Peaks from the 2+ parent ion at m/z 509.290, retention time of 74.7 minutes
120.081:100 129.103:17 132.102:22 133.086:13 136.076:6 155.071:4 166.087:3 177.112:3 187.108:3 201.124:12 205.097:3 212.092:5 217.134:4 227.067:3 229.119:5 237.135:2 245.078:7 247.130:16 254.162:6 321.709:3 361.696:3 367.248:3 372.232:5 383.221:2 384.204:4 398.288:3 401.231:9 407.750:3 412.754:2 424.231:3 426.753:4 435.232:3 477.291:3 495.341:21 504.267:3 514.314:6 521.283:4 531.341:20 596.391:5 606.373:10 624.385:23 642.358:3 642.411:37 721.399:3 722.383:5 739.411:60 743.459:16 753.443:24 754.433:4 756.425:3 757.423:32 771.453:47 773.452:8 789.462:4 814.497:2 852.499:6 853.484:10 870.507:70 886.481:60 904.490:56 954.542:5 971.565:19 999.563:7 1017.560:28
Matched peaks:
y1 +L: 132.102
y2 +D: 247.130
y4 +KE: 504.267
y6 +RL: 773.452
y7 +P: 870.507
b3 +FPR: 401.231
b4 +L: 514.314
b5 +K: 642.411
b5^2: 321.709
b6 +E: 771.453
b7 +D: 886.481
y2-H2O: 229.119
y6-NH3: 756.425
y7-H2O: 852.499
y7-NH3: 853.484
y7-H2O^2: 426.753
b3-H2O: 383.221
b3-NH3: 384.204
b6-H2O: 753.443
b6-NH3: 754.433
b7-NH3^2: 435.232
a2: 217.134
a6: 743.459
internal ED-H2O: 227.067
internal ED: 245.078
internal PR: 254.162
internal PRL: 367.248
internal RLK: 398.288
internal PRLK: 495.341
internal PRLKE: 624.385
internal PRLKED: 739.411
F immonium: 120.081
Match: FPRLKEDL
Match confidence: 99%
Molecular formula: C47H76N12O13 | Theoretical neutral mass: 1016.5655 Da | Cleavages seen: 7 of 7 | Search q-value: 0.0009 | Protein's organism: Homo sapiens | Neutral mass: 1016.565 Da | Stretches of unproven order: none

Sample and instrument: Sample species: Homo sapiens. Recorded for this sample: material: lung tumor tissue; clinical group: non-small cell lung carcinoma; extract: MHC class I immunoprecipitation (W6/32), eluted peptides. Peptides analyzed as is, no protease digest. Instrument: orbitrap.